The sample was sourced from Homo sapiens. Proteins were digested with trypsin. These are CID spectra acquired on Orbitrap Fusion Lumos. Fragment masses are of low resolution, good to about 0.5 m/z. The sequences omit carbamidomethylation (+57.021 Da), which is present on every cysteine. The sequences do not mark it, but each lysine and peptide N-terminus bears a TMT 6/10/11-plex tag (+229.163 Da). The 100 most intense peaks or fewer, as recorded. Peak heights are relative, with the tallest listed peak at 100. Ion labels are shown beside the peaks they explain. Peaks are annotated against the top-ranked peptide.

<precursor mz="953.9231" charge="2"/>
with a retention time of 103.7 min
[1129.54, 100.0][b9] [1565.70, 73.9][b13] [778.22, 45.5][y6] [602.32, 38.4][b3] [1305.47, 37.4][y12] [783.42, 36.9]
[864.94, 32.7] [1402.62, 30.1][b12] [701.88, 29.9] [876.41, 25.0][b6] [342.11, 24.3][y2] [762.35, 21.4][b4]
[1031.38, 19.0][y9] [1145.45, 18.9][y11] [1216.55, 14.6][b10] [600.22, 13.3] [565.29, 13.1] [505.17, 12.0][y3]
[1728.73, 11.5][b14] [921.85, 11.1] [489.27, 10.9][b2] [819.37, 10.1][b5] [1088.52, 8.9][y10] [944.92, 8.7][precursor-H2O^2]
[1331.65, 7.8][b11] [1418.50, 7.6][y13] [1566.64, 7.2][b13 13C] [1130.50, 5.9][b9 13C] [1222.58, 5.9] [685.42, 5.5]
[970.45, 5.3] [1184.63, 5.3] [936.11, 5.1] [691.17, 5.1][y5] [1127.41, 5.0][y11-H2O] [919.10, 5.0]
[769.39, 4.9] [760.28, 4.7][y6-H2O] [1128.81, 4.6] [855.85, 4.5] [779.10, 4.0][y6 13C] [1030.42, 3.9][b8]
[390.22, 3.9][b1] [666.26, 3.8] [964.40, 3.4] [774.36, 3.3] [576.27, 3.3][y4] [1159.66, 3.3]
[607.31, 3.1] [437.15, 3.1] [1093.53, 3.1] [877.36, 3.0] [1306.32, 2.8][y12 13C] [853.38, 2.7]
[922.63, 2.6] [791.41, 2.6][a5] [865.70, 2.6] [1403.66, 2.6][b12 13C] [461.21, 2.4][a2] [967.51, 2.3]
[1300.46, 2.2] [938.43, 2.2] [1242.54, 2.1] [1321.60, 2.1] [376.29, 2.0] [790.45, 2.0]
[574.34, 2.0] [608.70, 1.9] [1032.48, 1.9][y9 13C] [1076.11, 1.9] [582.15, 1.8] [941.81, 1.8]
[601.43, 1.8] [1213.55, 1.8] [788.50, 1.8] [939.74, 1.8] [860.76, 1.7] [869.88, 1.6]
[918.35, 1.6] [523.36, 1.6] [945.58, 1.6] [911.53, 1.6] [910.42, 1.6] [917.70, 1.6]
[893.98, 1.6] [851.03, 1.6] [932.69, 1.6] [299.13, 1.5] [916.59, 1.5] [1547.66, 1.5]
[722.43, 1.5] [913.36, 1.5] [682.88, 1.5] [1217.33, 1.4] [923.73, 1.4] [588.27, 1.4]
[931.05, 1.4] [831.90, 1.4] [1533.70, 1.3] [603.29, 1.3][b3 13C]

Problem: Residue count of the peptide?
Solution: Number of residues: 15.

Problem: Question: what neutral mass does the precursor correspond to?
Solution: 1905.832 Da [(m/z − 1.00728) × 2].

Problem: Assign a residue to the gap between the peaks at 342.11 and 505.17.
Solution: The gap is 163.06, which matches tyrosine (Y), residue mass 163.06.

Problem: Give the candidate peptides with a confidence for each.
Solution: CVICGGPGVSDAYYC 99%

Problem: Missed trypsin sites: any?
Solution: No missed cleavages.

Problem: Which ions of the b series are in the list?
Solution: b1, b2, b3, b4, b5, b6, b8, b9, b10, b11, b12, b13 and b14.

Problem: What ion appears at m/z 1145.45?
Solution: m/z 1145.45 represents y11, namely the last 11 residues (GGPGVSDAYYC), charge 1+.